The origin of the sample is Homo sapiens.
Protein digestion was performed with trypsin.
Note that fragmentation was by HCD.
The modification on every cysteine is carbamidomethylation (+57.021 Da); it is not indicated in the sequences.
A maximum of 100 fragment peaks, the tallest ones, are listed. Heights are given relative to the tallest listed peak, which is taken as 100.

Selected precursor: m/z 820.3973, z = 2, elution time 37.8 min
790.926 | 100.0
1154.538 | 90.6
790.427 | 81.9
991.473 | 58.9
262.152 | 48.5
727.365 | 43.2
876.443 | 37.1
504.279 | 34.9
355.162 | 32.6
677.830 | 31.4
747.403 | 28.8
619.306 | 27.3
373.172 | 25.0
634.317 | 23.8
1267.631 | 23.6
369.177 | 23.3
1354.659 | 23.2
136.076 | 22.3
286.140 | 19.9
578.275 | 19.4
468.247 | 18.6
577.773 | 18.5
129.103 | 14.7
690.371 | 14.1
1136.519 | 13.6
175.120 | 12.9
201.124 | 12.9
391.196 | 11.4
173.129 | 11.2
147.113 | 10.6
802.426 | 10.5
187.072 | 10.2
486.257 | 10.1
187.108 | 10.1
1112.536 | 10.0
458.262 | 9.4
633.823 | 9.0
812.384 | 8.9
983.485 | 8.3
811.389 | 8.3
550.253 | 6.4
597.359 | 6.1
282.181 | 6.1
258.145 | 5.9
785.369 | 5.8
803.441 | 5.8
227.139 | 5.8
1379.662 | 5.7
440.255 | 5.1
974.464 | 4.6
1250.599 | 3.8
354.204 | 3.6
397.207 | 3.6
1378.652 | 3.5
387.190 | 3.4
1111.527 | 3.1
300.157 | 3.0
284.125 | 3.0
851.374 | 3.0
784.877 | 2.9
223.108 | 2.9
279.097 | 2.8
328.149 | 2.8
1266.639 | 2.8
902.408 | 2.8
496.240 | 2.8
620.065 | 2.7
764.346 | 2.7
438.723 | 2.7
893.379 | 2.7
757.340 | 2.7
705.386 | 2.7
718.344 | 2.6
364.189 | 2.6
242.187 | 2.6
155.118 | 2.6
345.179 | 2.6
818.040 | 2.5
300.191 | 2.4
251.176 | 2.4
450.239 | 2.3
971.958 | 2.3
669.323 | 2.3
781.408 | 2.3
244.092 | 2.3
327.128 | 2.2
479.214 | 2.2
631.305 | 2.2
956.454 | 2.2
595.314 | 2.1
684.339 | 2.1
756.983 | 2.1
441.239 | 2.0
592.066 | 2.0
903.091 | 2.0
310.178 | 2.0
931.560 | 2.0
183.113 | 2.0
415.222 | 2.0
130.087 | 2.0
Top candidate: ADVSLYN(deam)EKDIESR (firm, 99%)
Chemical formula: C69H110N18O28; Theoretical neutral mass: 1638.7737 Da; Mass error: +3.9 ppm; Intensity explained: 65%; Backbone bonds with an ion: 13 of 13; Protein's organism: Homo sapiens; Observed mass: 1638.780 Da
Identified fragments: 136.076 [imm(Y)], 173.129 [int(SL-CO)], 175.120 [y1], 183.113 [int(SL-H2O)], 187.072 [b2], 187.108 [int(VS)], 201.124 [int(SL)], 258.145 [a3], 262.152 [y2], 279.097 [int(YN(deam))], 282.181 [int(VSL-H2O)], 286.140 [b3], 300.191 [int(VSL)], 345.179 [a4], 355.162 [b4-H2O], 364.189 [int(SLY)], 373.172 [b4], 391.196 [y3], 415.222 [int(DVSL)], 438.723 [y7^2], 458.262 [a5], 468.247 [b5-H2O], 479.214 [int(SLYN(deam))], 486.257 [b5], 496.240 [y8^2], 504.279 [y4], 577.773 [y9^2], 578.275 [y9^2+i], 619.306 [y5], 631.305 [b6-H2O], 634.317 [y10^2], 669.323 [y11-NH3^2], 677.830 [y11^2], 727.365 [y12^2], 747.403 [y6], 764.346 [b7], 784.877 [y13^2], 811.389 [prec-H2O^2], 876.443 [y7], 991.473 [y8], 1136.519 [b10], 1154.538 [y9], 1250.599 [y10-NH3], 1267.631 [y10], 1354.659 [y11], 1378.652 [b12], 1379.662 [b12+i]